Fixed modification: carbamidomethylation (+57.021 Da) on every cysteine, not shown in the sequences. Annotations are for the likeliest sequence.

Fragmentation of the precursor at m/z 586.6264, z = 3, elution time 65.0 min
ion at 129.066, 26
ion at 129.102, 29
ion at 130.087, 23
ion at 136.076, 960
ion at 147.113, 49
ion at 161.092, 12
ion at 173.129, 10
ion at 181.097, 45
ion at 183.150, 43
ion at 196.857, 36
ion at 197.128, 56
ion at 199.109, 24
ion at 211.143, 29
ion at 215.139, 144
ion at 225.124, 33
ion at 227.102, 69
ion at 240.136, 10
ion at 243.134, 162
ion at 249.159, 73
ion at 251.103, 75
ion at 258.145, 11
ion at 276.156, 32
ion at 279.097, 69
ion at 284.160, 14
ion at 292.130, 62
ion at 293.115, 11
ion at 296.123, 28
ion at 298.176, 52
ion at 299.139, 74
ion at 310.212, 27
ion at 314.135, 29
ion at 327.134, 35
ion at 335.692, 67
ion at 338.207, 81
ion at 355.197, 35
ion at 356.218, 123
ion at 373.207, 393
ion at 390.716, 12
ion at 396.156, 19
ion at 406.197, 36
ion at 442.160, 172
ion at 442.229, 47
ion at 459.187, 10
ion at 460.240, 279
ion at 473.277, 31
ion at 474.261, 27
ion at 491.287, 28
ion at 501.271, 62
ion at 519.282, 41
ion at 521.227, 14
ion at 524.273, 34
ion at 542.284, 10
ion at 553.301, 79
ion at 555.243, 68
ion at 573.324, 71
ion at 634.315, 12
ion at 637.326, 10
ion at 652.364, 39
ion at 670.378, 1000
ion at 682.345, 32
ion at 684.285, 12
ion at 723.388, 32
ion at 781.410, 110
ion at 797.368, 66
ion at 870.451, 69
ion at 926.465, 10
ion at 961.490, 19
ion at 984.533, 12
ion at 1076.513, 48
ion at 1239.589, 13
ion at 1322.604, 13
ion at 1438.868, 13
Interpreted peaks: y1 = 147.11; y2 = 276.16; y3 = 373.21; y4 = 460.24; y5 = 573.32; y6 = 670.38; y6 2+ = 335.69; y8 = 961.49; y10 = 1239.59; b2 = 243.13; b3 = 356.22; b4 = 519.28; b5 = 682.35; b6 = 797.37; y1-H2O = 129.10; y1-NH3 = 130.09; y2-H2O = 258.15; y3-H2O = 355.20; y4-H2O = 442.23; y6-H2O = 652.36; y7-NH3 = 781.41; y7-H2O 2+ = 390.72; b2-H2O = 225.12; b3-H2O = 338.21; b4-H2O = 501.27; a2 = 215.14; a4 = 491.29; PL-CO internal = 183.15; PE-CO internal = 199.11; PL internal = 211.14; PE internal = 227.10; YD-CO internal = 251.10; YD internal = 279.10; YQ internal = 292.13; SPE-H2O internal = 296.12; PLS internal = 298.18; YY-CO internal = 299.14; SPE internal = 314.14; YY internal = 327.13; YYD internal = 442.16; PLSPE internal = 524.27; LLYY internal = 553.30; LYYD internal = 555.24; imm. Y = 136.08
Putative peptide: ELLYYDYQPLSPEK
How sure: 99%
Chemical formula: C83H120N16O26 | Monoisotopic mass: 1756.8560 Da | Mass error: +0.8 ppm | Backbone bonds with an ion: 11 of 13 | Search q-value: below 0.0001 | Source protein: Formate dehydrogenase (SMACR_02657, A0A8S9A2M9) | Species: Sordaria macrospora | Measured neutral mass: 1756.857 Da | Stretches of unproven order: E1-L2, Y7-Q8

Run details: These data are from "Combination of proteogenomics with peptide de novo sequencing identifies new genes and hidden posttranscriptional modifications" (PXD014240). Organism(s): Sordaria macrospora. Digest: trypsin.